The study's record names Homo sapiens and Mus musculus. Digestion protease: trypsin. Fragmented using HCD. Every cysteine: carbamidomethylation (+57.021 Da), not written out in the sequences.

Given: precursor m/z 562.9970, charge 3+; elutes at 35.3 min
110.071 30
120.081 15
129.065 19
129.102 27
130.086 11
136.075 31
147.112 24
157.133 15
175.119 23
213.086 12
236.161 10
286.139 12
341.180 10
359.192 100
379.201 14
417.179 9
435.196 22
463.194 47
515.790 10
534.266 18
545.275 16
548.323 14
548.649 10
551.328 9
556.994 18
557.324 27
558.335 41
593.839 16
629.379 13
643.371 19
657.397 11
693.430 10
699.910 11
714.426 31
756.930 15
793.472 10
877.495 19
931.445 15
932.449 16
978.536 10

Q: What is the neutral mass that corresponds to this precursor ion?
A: Neutral mass: 1685.969 Da; formula: (m/z − 1.00728) × 3.

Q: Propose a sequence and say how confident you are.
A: VRRSPLTYGVGVLNR
Probability correct: 99%

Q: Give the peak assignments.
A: [(558.335, "y5"), (136.075, "Imm-Y"), (714.426, "y7"), (557.324, "precursor-NH3^3+"), (175.119, "y1"), (877.495, "y8"), (643.371, "b12^2+"), (556.994, "precursor-H2O^3+"), (593.839, "b11^2+"), (756.930, "b14^2+"), (120.081, "b2-NH3^2+"), (699.910, "b13^2+"), (657.397, "y6"), (793.472, "b7-NH3"), (978.536, "y9"), (515.790, "b9^2+")]

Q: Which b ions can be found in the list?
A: b9, b11, b12, b13 and b14.